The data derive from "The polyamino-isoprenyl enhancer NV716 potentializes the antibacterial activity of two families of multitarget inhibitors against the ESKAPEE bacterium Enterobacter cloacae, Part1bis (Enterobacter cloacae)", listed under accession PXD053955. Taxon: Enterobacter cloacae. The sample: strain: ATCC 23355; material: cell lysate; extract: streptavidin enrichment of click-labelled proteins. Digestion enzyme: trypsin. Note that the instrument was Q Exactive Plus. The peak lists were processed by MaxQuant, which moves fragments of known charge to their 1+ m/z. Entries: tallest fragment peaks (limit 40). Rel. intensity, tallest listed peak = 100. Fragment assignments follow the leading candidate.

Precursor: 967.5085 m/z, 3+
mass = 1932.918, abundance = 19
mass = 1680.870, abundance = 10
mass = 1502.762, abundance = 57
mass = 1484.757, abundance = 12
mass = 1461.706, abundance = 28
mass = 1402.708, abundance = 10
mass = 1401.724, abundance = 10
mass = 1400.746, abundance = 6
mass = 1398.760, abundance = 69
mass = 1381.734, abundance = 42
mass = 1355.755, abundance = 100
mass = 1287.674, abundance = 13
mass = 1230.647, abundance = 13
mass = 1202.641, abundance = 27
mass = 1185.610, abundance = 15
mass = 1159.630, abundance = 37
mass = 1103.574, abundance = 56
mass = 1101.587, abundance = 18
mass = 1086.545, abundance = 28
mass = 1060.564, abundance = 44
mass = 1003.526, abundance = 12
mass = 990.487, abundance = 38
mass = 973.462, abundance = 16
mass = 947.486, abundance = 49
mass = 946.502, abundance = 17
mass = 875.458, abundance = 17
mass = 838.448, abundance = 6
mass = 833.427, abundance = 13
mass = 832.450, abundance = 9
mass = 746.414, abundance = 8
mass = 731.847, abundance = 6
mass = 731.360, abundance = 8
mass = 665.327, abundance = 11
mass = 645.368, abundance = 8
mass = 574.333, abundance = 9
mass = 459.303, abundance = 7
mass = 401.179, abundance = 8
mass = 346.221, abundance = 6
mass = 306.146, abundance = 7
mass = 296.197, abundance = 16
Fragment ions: 346.221 -> y2, 459.303 -> y3, 574.333 -> y4, 645.368 -> y5, 746.414 -> y6, 875.458 -> y7, 990.487 -> y8, 1103.574 -> y9, 1202.641 -> y10, 1398.760 -> y12, 306.146 -> b3, 665.327 -> b7, 833.427 -> b9, 946.502 -> b10, 1003.526 -> b11, 1230.647 -> b14, 1287.674 -> b15, 1401.724 -> b16, 1502.762 -> b17, 973.462 -> y8-NH3, 1086.545 -> y9-NH3, 1185.610 -> y10-NH3, 1381.734 -> y12-NH3, 1484.757 -> b17-H2O, 1680.870 -> b19-H2O, 296.197 -> int. PVV
Peptide: AAYSSGKPAIGVGAGNTPVVIDETADIK(+43.01)R
Probability correct: 90%
Theoretical neutral mass: 2899.5039 Da; Precursor error: -0.1 ppm; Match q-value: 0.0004